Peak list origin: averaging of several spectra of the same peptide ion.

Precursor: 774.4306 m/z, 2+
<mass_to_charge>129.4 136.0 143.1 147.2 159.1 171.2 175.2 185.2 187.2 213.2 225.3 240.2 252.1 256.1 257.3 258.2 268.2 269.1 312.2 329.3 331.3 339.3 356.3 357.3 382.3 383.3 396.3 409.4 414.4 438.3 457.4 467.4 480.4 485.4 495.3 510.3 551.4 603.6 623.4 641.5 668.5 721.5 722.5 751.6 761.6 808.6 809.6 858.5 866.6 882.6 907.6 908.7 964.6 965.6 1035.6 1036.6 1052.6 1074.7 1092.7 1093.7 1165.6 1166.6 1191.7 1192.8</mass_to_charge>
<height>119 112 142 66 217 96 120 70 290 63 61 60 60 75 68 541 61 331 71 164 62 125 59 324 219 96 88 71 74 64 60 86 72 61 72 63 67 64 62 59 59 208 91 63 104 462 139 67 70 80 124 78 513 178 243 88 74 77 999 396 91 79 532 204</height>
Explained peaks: 136.0 imm(Y), 159.1 a2+, 175.2 y1+, 187.2 b2+, 240.2 b3-H2O+, 258.2 b3+, 329.3 a4+, 339.3 b4-H2O+, 357.3 b4+, 409.4 y3+, 438.3 b5-H2O+, 480.4 y4+, 485.4 a6+, 495.3 b6-H2O+, 551.4 y5+, 623.4 b8-H2O+, 641.5 b8+, 721.5 y7+, 722.5 y7+ isotope, 808.6 y8+, 866.6 b11-H2O+, 907.6 y9+, 908.7 y9+ isotope, 964.6 y10+, 965.6 y10+ isotope, 1035.6 y11+, 1036.6 y11+ isotope, 1074.7 y12-H2O+, 1092.7 y12+, 1093.7 y12+ isotope, 1191.7 y13+
Match: SVAVVGAGVSGLAAAYR
Assignment confidence: 99%
Next best: n/a
Chemical formula: C68H114N20O21
Intensity explained: 68%

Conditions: Sample from Zea mays. Method used for fragmentation: HCD. Fragments were measured at unit resolution, so match them within 0.5 m/z.